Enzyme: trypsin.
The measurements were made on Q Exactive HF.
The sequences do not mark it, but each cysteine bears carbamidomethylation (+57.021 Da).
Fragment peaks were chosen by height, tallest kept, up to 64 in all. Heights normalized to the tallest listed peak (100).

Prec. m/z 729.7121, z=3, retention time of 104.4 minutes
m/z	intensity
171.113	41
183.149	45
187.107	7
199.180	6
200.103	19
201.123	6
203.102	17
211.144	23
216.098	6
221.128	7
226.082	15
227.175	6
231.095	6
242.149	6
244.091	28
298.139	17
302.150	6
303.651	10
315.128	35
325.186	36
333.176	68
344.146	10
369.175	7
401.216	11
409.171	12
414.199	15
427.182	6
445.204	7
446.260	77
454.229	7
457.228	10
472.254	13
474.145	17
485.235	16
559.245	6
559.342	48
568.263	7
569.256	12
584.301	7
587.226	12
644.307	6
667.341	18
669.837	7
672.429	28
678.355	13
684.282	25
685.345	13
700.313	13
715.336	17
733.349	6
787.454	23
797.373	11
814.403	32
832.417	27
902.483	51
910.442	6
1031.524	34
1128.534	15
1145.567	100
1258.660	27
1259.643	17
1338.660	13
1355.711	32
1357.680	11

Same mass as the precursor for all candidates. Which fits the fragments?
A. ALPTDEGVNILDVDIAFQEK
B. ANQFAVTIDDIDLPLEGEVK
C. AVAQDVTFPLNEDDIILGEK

AVAQDVTFPLNEDDIILGEK, listed as C. The counts of b and y ions that match are 0 for A, 0 for B and 17 for C.

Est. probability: 99%
Ion assignments:
1145.567  y10
446.260  y4
333.176  y3
902.483  y8
559.342  y5
183.149  internal PL-CO
171.113  b2
325.186  internal PLN
315.128  internal AQD
1031.524  y9
814.403  b8-H2O
1355.711  y12
244.091  internal QD
672.429  y6
832.417  b8
1258.660  y11
684.282  internal PLNEDD
787.454  y7
211.144  internal PL
200.103  internal AQ
667.341  b7-H2O
474.145  internal NEDD
485.235  b5
1128.534  y10-NH3
414.199  internal VAQD
685.345  b7
472.254  internal FPLN
678.355  y12 2+
569.256  internal PLNED
344.146  internal DDI
457.228  internal DDII
584.301  b6
454.229  internal PLNE
669.837  y12-NH3 2+
199.180  internal II-CO
227.175  internal II
242.149  b3
216.098  internal QD-CO
201.123  internal VT